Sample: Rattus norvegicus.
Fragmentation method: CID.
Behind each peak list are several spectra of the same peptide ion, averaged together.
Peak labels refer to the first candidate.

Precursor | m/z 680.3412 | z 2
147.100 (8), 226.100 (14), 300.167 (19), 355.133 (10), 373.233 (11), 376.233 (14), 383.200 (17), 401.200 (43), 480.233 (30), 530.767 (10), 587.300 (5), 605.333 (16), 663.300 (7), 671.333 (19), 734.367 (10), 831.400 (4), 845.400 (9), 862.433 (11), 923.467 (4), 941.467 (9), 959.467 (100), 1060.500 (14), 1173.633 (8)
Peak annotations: 376.233 -> y4, 605.333 -> y6, 734.367 -> y7, 862.433 -> y8, 959.467 -> y9, 480.233 -> y9++, 1060.500 -> y10, 530.767 -> y10++, 1173.633 -> y11, 587.300 -> y11++, 300.167 -> b3, 401.200 -> b4, 845.400 -> y8-NH3, 941.467 -> y9-H2O, 383.200 -> b4-H2O, 671.333 -> prec-H2O++
Possible sequences: {"ADLTPQETQGTAK": "99%"}
Formula: C56H94N16O23
Monoisotopic mass: 1358.6678 Da
Explained intensity: 85%
Species: Rattus norvegicus
Stretches of unproven order: A1-D2, T8-Q9, G10-K13